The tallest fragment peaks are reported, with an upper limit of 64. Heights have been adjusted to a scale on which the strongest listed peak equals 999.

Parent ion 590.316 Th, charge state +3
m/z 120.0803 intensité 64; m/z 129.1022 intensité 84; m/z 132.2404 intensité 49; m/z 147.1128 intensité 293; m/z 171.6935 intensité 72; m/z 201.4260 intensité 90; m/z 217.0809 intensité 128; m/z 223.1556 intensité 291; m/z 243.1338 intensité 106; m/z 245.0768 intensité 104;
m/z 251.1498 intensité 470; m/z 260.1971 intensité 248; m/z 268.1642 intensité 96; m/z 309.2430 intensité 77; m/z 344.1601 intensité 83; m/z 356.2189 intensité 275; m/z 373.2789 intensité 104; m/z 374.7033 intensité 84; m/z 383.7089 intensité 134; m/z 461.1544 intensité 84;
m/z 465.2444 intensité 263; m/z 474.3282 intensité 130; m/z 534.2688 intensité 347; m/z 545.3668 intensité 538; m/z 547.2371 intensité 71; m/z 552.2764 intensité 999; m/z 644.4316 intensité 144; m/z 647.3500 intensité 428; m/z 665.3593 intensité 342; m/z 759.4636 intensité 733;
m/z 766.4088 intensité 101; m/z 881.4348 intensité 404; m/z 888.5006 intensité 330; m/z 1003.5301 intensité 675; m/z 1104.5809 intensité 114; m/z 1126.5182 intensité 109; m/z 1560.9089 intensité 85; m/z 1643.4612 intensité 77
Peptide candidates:
1) HIVDSLTDEDVATIIK, probability 99%
Modifications: none | Formula: C77H129N19O28 | Theoretical neutral mass: 1767.9254 Da | Observed mass: 1767.926 Da
Annotation: y1 = 147.1128, y2 = 260.1971, y3 = 373.2789, y4 = 474.3282, y5 = 545.3668, y6 = 644.4316, y7 = 759.4636, y8 = 888.5006, y9 = 1003.5301, y10 = 1104.5809, b2 = 251.1498, b4 = 465.2444, b5 = 552.2764, b6 = 665.3593, b7 = 766.4088, b7^2 = 383.7089, b8 = 881.4348, y1-H2O = 129.1022, b5-H2O = 534.2688, b6-H2O = 647.3500, b7-H2O^2 = 374.7033, a2 = 223.1556, TD internal = 217.0809, DE internal = 245.0768, TDED internal = 461.1544

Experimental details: Species in the dataset: Spodoptera frugiperda and Trichoplusia ni. The sample: strain: High Five; material: cells; extract: tryptic peptides, high pH reversed-phase prefractionated; method: MaxQuant Andromeda peak list, HCD FTMS. enzyme=trypsin. Multiply charged fragments may be listed at their singly charged m/z, since the data were charge-deconvoluted.